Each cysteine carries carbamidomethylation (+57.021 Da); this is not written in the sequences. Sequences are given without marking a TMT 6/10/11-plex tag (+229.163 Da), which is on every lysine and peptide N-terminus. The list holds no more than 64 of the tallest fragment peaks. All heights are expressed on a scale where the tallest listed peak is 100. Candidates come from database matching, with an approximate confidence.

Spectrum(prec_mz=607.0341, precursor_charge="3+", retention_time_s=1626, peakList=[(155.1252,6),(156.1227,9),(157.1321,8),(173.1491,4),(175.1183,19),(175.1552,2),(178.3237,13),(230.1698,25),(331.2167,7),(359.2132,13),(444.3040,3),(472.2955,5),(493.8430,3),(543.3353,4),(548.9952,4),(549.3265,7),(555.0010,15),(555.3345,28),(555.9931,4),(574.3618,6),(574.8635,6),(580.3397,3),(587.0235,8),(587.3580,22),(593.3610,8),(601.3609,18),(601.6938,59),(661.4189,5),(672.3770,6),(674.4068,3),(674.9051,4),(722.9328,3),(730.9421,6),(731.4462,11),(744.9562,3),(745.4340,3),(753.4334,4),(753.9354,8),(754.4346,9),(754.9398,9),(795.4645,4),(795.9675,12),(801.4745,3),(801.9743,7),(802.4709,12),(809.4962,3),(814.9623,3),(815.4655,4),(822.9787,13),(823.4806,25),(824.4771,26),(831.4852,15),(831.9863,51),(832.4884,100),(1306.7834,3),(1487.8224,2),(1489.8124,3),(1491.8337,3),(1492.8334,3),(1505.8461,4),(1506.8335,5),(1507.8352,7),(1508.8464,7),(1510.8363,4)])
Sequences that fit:
1. EIAEKEKER	0.99
Chemical formula: C71[13C]12H142N17[15N]3O24 | Calculated monoisotopic mass: 1818.0819 Da | Mass error: -0.8 ppm | Explained intensity: 24% | Backbone bonds with an ion: 6 of 8 | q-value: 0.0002 | Protein: Radixin (RDX, P35241) | Taxon: Homo sapiens | Order not fixed by the main ion series: K5-E6, K7-E8
Ion assignments:
175.1183 y1
230.1698 tag ion
331.2167 y3²⁺
359.2132 b1
444.3040 a2
472.2955 b2
543.3353 b3
574.3618 y5²⁺
574.8635 y5²⁺+i
601.3609 precursor-NH3³⁺
661.4189 y3
672.3770 b4
674.4068 y7²⁺
674.9051 y7²⁺+i
730.9421 y8²⁺
822.9787 b8²⁺
823.4806 b8²⁺+i

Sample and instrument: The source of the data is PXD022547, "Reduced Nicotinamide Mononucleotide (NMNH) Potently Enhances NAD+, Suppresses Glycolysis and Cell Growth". Sample: Homo sapiens. Sample details: material: cultured cells. Protein digestion was performed with trypsin. Acquired on Orbitrap Fusion Lumos with HCD.